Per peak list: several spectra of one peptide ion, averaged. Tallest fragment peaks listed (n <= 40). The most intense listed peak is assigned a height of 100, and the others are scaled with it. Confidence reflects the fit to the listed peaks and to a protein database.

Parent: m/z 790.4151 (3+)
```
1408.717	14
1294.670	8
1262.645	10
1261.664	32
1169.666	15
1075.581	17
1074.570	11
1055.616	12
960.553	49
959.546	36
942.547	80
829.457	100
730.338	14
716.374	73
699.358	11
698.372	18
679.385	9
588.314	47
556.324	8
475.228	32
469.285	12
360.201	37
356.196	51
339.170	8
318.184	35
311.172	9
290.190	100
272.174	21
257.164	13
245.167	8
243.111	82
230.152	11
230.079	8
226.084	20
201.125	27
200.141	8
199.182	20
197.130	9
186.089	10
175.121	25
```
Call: NQILN(+0.98)LTTDN(+0.98)ANILLQIDNAR
Chance of being right: 0.80
Competing matches: NQILNLTTDN(+0.98)AN(+0.98)ILLQIDNAR [0.10]; NQILN(+0.98)LTTDNAN(+0.98)ILLQIDNAR [0.05]
Localization is not certain.
Marked peaks for the leading candidate:
175.121: y1
360.201: y3
475.228: y4
588.314: y5
716.374: y6
829.457: y7
942.547: y8
1055.616: y9
1169.666: y10
243.111: b2
356.196: b3
469.285: b4
698.372: y6-H2O
699.358: y6-NH3
226.084: b2-NH3
339.170: b3-NH3
679.385: b6-H2O
186.089: int AN
230.079: int DN

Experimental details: Biological source: Escherichia coli. Fragmentation | HCD.